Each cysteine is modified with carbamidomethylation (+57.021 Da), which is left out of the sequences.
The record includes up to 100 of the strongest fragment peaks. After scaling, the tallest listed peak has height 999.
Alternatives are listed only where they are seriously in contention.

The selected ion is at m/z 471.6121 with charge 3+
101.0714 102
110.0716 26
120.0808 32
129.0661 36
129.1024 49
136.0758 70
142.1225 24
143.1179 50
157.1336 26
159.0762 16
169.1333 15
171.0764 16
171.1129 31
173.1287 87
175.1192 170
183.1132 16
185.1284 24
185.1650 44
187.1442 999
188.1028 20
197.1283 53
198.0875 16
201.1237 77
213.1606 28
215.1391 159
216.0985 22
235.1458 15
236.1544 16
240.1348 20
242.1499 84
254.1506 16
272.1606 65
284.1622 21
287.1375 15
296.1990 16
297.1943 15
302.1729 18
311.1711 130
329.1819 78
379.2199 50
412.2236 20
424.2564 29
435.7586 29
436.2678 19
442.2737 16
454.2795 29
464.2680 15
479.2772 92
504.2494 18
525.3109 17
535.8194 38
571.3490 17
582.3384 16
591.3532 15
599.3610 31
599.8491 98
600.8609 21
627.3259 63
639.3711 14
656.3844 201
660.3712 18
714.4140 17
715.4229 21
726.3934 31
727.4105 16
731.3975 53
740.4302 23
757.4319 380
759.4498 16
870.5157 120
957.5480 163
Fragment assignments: y1 +R 175.1192, y4^2 +PAK 236.1544, y5 +Q 599.3610, y6 +G 656.3844, y7^2 +T 379.2199, y8 +I 870.5157, y8^2 435.7586, y9 +S 957.5480, y9^2 479.2772, y10^2 +L 535.8194, y12^2 +GA 599.8491, b2 +TL 215.1391, b3 +G 272.1606, y4-NH3 454.2795, y5-NH3 582.3384, b2-H2O 197.1283, b3-H2O 254.1506, a2 187.1442, GA internal 129.0661, LG-CO internal 143.1179, AL-CO internal 157.1336, TG internal 159.0762, LG internal 171.1129, LS-CO internal 173.1287, LS-H2O internal 183.1132, AL internal 185.1284, LS internal 201.1237, LGA internal 242.1499, SIT-H2O internal 284.1622, TGQ internal 287.1375, PAK internal 297.1943, SIT internal 302.1729, GALS internal 329.1819, Imm-Q 101.0714
Likeliest peptide: TLGALSITGQPAKR 99%
Mods: none | Elemental formula: C61H109N19O19 | Theoretical neutral mass: 1411.8147 Da | Error: -0.2 ppm | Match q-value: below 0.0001 | Residues the ladder does not order: T1-L2, P11-K13

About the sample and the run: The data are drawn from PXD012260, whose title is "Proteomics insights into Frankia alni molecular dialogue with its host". Sample organism: Frankia alni ACN14a. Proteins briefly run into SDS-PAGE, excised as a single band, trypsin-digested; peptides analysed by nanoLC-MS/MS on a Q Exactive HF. Conditions of this sample: strain: ACN14a. The peptides come from proteins digested with trypsin.